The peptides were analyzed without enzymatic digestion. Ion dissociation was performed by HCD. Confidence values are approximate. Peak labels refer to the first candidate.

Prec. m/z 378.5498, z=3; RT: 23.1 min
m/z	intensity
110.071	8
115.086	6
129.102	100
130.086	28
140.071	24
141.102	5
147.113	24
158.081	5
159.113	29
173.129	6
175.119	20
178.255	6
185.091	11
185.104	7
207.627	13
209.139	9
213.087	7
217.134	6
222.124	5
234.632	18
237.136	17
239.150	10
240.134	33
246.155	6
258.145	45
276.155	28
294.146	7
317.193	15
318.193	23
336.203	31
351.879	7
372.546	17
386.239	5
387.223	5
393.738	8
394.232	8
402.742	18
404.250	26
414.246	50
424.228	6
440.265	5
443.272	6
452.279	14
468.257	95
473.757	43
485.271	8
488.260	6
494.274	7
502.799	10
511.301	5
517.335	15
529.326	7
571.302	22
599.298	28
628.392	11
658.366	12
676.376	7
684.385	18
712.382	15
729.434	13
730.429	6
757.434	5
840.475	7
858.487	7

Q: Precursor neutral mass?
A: The value is 1132.628 Da, the product of (m/z − 1.00728) and 3.

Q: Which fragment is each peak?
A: y1 +K = 147.113 | y2 +E = 276.155 | y3 +K = 404.250 | y4 +I = 517.335 | y6++ +RM = 402.742 | y7++ +V = 452.279 | y8++ +T = 502.799 | b7 = 858.487 | b8++ +E = 494.274 | y1-H2O = 129.102 | y1-NH3 = 130.086 | y2-H2O = 258.145 | y3-H2O = 386.239 | y3-NH3 = 387.223 | y6-H2O++ = 393.738 | y6-NH3++ = 394.232 | y7-H2O++ = 443.272 | b2-H2O = 213.087 | b4-H2O = 468.257 | b4-H2O++ = 234.632 | b5-H2O = 599.298 | b6-H2O = 712.382 | b7-H2O = 840.475 | p-H2O+++ = 372.546 | internal RMIK = 529.326

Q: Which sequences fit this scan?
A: ETVRMIKEK
Estimated confidence: confident